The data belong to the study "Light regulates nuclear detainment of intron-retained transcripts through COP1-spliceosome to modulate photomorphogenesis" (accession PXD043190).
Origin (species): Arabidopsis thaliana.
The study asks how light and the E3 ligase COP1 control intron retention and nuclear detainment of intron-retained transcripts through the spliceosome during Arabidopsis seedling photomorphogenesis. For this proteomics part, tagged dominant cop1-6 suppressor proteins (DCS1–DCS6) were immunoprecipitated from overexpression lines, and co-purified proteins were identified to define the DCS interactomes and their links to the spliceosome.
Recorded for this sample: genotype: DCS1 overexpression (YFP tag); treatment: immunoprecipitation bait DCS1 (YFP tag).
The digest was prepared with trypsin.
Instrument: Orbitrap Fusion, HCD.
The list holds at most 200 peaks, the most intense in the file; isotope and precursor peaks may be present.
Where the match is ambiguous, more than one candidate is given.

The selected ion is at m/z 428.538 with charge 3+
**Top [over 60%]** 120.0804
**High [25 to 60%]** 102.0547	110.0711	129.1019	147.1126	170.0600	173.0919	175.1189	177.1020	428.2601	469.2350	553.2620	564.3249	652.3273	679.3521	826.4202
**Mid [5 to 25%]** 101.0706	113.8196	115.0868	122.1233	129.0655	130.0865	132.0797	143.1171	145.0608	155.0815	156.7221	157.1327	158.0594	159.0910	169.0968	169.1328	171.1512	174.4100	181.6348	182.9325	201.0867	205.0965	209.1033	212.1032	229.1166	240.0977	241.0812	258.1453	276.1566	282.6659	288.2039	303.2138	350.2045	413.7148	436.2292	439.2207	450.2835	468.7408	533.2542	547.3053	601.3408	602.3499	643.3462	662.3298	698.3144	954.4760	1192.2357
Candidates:
1. AEEQFDNFRK (0.99)
Monoisotopic mass: 1282.5942 Da | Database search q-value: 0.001 | Order not shown by the fragments: A1-E2
Explained peaks: [(101.0706, "imm(Q)"), (102.0547, "imm(E)"), (120.0804, "imm(F)"), (129.1019, "y1-H2O+"), (130.0865, "y1-NH3+"), (147.1126, "y1+"), (173.0919, "a2+"), (201.0867, "b2+"), (282.6659, "y4++"), (303.2138, "y2+"), (413.7148, "y6++"), (450.2835, "y3+"), (468.7408, "y7-H2O++"), (533.2542, "y8-H2O++"), (564.3249, "y4+"), (662.3298, "y5-NH3+"), (679.3521, "y5+"), (826.4202, "y6+"), (954.4760, "y7+")]